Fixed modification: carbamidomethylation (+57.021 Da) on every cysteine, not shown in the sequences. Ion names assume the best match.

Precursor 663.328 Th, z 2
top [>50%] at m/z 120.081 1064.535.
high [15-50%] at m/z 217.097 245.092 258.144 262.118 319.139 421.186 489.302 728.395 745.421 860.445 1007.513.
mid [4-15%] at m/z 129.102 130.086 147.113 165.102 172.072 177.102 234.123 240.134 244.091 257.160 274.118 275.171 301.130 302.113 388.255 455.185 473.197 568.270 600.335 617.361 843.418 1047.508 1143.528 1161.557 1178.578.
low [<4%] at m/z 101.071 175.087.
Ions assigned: 101.071 immonium Q, 120.081 immonium F, 129.102 y1-H2O, 130.086 y1-NH3, 147.113 y1, 172.072 internal-NG, 234.123 a2, 244.091 internal-DQ, 245.092 b2-NH3, 257.160 y2-H2O, 258.144 y2-NH3, 262.118 b2, 275.171 y2, 301.130 b3-H2O, 302.113 b3-NH3, 319.139 b3, 388.255 y3, 473.197 internal-DQQT, 489.302 y4, 600.335 y5-NH3, 617.361 y5, 728.395 y6-NH3, 745.421 y6, 843.418 y7-NH3, 860.445 y7, 1007.513 y8, 1047.508 y9-NH3, 1064.535 y9, 1161.557 y10-NH3, 1178.578 y10
ID: FNGFDQQTLQK - 99%
Elemental formula: C59H88N16O19; Theoretical neutral mass: 1324.6412 Da; Observed mass: 1324.641 Da; Order not shown by the fragments: none

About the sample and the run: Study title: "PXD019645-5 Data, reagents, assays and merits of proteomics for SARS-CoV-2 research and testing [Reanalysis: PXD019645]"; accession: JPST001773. The digestion used trypsin. The instrument used was Orbitrap Fusion Lumos.